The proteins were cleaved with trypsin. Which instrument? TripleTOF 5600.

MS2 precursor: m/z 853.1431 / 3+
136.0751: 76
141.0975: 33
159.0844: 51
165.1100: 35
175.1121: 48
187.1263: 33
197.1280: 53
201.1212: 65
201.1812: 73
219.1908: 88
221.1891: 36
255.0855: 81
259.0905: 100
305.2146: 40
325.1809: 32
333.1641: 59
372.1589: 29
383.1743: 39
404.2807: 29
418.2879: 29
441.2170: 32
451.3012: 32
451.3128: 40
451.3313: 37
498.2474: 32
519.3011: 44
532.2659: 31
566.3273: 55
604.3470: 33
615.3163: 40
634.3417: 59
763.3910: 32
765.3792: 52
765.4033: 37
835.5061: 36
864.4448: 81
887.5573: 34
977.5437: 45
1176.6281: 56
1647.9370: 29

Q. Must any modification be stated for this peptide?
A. Yes. What should be reported: an iTRAQ 8-plex tag on the N-terminus, deamidation on N3 and an iTRAQ 8-plex tag on K17.

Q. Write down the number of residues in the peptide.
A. The peptide is 17 residues long.

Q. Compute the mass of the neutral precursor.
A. By the relation M = (m/z − 1.00728) × 3, M is 2556.407 Da.

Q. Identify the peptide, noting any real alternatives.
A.
1. (itraq8)-VDN(deam)MVIQAIFLLDTLDK(itraq8), 99%

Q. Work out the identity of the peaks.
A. 451.3128: y1; 404.2807: b1; 519.3011: b2; 634.3417: b3; 765.3792: b4; 864.4448: b5; 977.5437: b6; 1176.6281: b8; 305.2146: whole tag